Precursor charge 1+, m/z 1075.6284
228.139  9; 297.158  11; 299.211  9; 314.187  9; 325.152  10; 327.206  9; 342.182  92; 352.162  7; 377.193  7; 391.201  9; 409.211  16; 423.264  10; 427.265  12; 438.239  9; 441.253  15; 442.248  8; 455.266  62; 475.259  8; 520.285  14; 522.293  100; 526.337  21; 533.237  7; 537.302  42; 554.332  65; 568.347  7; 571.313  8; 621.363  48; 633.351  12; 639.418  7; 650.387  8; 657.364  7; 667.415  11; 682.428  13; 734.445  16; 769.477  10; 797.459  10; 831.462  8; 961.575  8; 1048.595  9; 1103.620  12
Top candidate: LNNLVLFDK - 0.95
Calculated mass: 1074.6073 Da
Mass error: +12.8 ppm
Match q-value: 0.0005
Protein: Small ribosomal subunit protein eS25 (RPS25, P62851)
Fragment ions: 228.14 b2, 314.19 a3, 327.21 int NLV, 342.18 b3, 391.20 y3-18, 409.21 y3, 427.27 a4, 438.24 b4-17, 441.25 int NNLV, 455.27 b4, 475.26 int VLFD, 522.29 y4, 526.34 a5, 537.30 b5-17, 554.33 b5, 621.36 y5, 639.42 a6, 650.39 b6-17, 667.42 b6, 734.45 y6, 797.46 b7-17, 831.46 y7-17

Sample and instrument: Biological source: Homo sapiens. The sample: material: pancreatic islets; clinical group: non-diabetic donor; treatment: none (untreated); extract: HLA class I-bound peptides (W6/32 immunoprecipitation). These are peptides measured without any protease digest. The measurements were made on timsTOF SCP.